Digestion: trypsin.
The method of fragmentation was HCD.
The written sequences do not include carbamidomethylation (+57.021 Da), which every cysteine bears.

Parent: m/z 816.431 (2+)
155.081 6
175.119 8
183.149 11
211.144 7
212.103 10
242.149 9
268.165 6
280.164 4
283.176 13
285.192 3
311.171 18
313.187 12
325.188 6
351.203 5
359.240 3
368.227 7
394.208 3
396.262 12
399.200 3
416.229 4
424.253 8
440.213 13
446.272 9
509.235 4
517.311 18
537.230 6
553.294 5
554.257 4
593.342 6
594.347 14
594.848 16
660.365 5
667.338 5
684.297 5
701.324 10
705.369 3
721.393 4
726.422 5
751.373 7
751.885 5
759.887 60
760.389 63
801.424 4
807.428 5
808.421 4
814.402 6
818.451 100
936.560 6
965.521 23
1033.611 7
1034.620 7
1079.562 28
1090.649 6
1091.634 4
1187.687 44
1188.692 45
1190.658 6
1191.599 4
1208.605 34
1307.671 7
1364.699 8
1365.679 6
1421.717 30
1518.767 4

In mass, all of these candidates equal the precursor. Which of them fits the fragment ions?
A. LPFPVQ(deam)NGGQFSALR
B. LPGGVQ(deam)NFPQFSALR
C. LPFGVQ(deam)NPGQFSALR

It is B, LPGGVQ(deam)NFPQFSALR. Match counts for b and y ions: 9 for A, 21 for B and 9 for C.

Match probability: 0.99
Fragment ions:
y1: 175.119
y3: 359.240
y4: 446.272
y5: 593.342
y6: 721.393
y7: 818.451
y8: 965.521
y9: 1079.562
y10: 1208.605
y11: 1307.671
y12: 1364.699
y13: 1421.717
y14: 1518.767
y14++: 759.887
b2: 211.144
b3: 268.165
b4: 325.188
b5: 424.253
b6: 553.294
b7: 667.338
b8: 814.402
y7-NH3: 801.424
y14-NH3++: 751.373
a2: 183.149
a5: 396.262
prec-H2O++: 807.428
internal PG: 155.081
internal PGG: 212.103
internal PGGV: 311.171
internal PGGVQ(deam): 440.213
internal PGGVQ(deam)N: 554.257
y14++ iso1: 760.389